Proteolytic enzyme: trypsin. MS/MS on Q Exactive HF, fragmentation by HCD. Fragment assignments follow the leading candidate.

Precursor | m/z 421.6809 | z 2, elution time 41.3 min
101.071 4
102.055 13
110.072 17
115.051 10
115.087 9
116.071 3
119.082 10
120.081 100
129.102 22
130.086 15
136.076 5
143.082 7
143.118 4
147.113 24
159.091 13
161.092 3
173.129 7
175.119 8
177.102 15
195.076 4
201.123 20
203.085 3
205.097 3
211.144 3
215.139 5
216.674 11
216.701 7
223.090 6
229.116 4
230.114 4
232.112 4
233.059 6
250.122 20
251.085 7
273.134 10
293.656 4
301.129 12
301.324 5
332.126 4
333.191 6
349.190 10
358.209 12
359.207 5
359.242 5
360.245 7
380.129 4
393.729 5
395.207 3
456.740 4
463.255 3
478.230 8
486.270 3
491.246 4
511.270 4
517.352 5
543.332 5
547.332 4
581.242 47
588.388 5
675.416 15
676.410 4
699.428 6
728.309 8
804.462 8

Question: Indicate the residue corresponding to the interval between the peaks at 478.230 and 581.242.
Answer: The two peaks differ by 103.012; this matches cysteine (C), residue mass 103.009.

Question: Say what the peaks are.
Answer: y1 at 147.113 | y2 at 250.122 | y3 at 349.190 | y4 at 478.230 | y5 at 581.242 | y6 at 728.309 | b2 at 115.051 | y1-H2O at 129.102 | y1-NH3 at 130.086 | y2-H2O at 232.112 | internal CEV at 332.126 | internal FCE at 380.129 | imm. E at 102.055 | imm. F at 120.081

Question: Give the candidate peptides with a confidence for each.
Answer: GGFCEVCK [near certain]